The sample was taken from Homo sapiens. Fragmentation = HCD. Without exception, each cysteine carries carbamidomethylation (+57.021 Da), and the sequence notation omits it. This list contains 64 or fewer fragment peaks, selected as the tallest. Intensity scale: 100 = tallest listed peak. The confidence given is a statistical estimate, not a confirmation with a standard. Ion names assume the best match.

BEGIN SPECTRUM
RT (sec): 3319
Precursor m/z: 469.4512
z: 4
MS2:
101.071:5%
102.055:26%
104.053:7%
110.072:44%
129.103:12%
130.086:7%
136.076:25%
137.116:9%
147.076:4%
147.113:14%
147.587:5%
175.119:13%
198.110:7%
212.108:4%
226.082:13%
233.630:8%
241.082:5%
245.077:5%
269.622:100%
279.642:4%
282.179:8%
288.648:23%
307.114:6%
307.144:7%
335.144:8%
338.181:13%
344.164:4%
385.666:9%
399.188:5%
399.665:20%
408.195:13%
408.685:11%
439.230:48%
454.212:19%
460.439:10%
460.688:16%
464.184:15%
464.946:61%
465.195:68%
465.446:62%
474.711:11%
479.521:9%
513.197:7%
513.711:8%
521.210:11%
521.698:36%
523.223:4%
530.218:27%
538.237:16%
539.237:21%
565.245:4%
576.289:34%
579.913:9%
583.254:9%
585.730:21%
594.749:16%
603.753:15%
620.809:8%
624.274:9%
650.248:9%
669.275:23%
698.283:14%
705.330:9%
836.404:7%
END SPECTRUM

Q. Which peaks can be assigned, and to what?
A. y1 (175.119) | y2 (338.181) | y3 (439.230) | y4 (576.289) | y4^2 (288.648) | y5 (705.330) | y7^2 (474.711) | y8^2 (539.237) | y9^2 (603.753) | y13^3 (579.913) | b2^2 (147.587) | b3^2 (212.108) | b4 (538.237) | b4^2 (269.622) | b5 (669.275) | b5^2 (335.144) | b6^2 (399.665) | b7^2 (464.184) | b8^2 (521.698) | b9^2 (585.730) | b10^2 (650.248) | b11^3 (479.521) | b12^3 (513.197) | y4-H2O^2 (279.642) | y5-H2O^2 (344.164) | y6-H2O^2 (408.195) | y6-NH3^2 (408.685) | y9-H2O^2 (594.749) | b4-NH3 (521.210) | parent-H2O^4 (464.946) | parent-NH3^4 (465.195) | ED internal (245.077) | immonium Q (101.071) | immonium E (102.055) | immonium M (104.053) | immonium H (110.072) | immonium Y (136.076) | parent-NH3^4 M+1 (465.446)

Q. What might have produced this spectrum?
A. HREDMEEDQEHTYR
Confidence: 0.99

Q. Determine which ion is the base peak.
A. At m/z 269.622 the ion is b4^2, which denotes the first 4 residues (HRED), charge 2+.

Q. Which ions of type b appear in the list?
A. b2, b3, b4, b5, b6, b7, b8, b9, b10, b11 and b12.